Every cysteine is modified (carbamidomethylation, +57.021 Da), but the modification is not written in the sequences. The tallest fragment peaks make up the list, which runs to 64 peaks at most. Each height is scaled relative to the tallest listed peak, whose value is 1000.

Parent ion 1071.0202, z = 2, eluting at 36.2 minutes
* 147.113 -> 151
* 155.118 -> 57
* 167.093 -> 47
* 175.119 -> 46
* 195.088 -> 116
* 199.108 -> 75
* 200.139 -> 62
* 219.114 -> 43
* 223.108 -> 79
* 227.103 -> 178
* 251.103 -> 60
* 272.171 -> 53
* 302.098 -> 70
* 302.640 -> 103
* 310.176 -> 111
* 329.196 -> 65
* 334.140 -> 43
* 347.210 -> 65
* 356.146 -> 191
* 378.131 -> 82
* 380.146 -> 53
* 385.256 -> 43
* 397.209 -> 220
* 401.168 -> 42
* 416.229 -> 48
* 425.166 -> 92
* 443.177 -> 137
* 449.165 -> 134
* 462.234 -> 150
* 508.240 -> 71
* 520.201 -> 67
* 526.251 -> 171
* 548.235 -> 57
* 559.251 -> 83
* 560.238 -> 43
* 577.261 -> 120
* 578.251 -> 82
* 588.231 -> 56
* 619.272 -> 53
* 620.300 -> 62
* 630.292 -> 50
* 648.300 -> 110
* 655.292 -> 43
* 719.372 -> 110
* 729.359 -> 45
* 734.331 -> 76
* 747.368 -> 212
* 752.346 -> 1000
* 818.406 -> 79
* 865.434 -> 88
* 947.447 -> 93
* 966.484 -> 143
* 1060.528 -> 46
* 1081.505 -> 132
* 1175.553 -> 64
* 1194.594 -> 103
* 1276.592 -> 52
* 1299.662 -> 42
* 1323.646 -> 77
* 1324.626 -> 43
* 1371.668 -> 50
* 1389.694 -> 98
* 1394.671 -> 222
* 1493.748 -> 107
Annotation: 752.346: y6; 1394.671: y12; 397.209: y3; 747.368: b7; 356.146: int PEE; 227.103: int PE; 526.251: y4; 147.113: y1; 462.234: b4; 966.484: y8; 443.177: int PEES; 449.165: int AFDD; 1081.505: y9; 577.261: b5; 310.176: y2; 719.372: a7; 648.300: b6; 1493.748: y13; 1194.594: y10; 1389.694: b13; 947.447: b9; 865.434: y7; 559.251: b5-H2O; 378.131: int FDD; 223.108: int SY-CO; 818.406: b8; 1323.646: y11; 734.331: y6-H2O; 199.108: int PE-CO; 508.240: y4-H2O; 302.098: int DDA; 329.196: b3-H2O; 347.210: b3; 1175.553: b11; 620.300: a6; 200.139: b2; 251.103: int SY; 380.146: int ESY; 1371.668: b13-H2O; 630.292: b6-H2O; 1060.528: b10; 729.359: b7-H2O; 655.292: y5; 334.140: int AFD; 219.114: int AF; 560.238: b5-NH3; 401.168: int DDAV
Possible peptides:
  KAFDDAVAELDTLPEESYK 99%
Mods: none | Molecular formula: C95H145N21O35 | Precursor error: +2.2 ppm | Cleavages seen: 17 of 18 | Protein match: 14-3-3 protein (EmuJ_001192500, A0A068Y0R4) | Species: Echinococcus multilocularis | Measured neutral mass: 2140.026 Da

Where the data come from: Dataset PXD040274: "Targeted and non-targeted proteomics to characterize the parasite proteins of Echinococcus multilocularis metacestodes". Taxonomy: Echinococcus multilocularis. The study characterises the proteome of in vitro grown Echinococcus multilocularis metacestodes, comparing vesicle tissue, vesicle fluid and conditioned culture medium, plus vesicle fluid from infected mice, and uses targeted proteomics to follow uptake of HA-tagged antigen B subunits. Sample conditions: material: metacestode vesicle tissue; method: nanoLC C18, Q Exactive, data-dependent label-free. The peptides come from proteins digested with trypsin. Fragmentation | HCD.